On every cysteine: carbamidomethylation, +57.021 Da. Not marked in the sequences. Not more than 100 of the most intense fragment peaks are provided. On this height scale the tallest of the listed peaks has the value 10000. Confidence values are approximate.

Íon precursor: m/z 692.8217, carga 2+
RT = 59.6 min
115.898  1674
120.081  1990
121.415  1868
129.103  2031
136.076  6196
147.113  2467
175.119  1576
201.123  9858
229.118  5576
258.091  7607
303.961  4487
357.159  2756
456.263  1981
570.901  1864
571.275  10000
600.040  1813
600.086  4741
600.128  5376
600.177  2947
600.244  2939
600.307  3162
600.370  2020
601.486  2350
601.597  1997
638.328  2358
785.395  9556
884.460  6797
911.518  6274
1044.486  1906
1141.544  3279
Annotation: y1 +R = 175.119, y6 = 638.328, y7 +F = 785.395, y8 +V = 884.460, y9 +C = 1044.486, y10 +P = 1141.544, y10^2 = 571.275, b6 = 600.244, int(PCV) = 357.159, immonium F = 120.081, immonium Y = 136.076
Proposed peptides:
1. DGAPCVFGGSVYR, 99%
Formula: C60H89N17O19S | Explained intensity: 41% | Bonds covered: 6 of 12 | From protein: CCN family member 2 (Ccn2, P29268) | Location: 98-110 | Order taken from the database: D1-A3, G8-Y12

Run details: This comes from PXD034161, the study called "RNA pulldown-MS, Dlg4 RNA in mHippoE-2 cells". Organism of origin: Mus musculus. Recorded for this sample: strain: mHippoE-2; material: hippocampal cell line lysate; extract: RNA pulldown, streptavidin-agarose, biotin elution. Enzyme used for proteolysis: trypsin. Tandem mass spectra were obtained on Q Exactive HF.